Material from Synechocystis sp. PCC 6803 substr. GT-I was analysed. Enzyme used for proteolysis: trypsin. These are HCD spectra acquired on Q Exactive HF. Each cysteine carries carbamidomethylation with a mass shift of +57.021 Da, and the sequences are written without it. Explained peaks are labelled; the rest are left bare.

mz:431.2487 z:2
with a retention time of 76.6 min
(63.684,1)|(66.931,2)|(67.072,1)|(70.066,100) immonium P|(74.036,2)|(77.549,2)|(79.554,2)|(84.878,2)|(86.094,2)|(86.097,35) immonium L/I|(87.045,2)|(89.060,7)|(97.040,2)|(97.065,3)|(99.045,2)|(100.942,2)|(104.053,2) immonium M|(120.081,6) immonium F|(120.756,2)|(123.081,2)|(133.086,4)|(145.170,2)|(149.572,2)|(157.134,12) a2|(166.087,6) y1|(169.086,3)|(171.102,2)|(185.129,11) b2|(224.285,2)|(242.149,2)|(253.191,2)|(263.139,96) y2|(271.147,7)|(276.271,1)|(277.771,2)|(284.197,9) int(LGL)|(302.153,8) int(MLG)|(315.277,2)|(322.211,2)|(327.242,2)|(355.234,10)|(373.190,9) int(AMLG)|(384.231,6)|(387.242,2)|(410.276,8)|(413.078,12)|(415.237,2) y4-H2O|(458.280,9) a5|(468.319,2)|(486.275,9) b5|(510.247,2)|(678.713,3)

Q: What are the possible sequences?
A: LAMLGLPF
Confidence: 0.95

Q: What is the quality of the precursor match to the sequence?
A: The computed m/z is 431.2488; the error is therefore -0.2 ppm.

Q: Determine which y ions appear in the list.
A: y1 and y2.

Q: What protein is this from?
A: Pyridoxine 5'-phosphate synthase (pdxJ, P72776), residues 235 to 242.

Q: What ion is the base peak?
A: The ion immonium P gives the peak at m/z 70.066; it corresponds to the immonium ion of proline.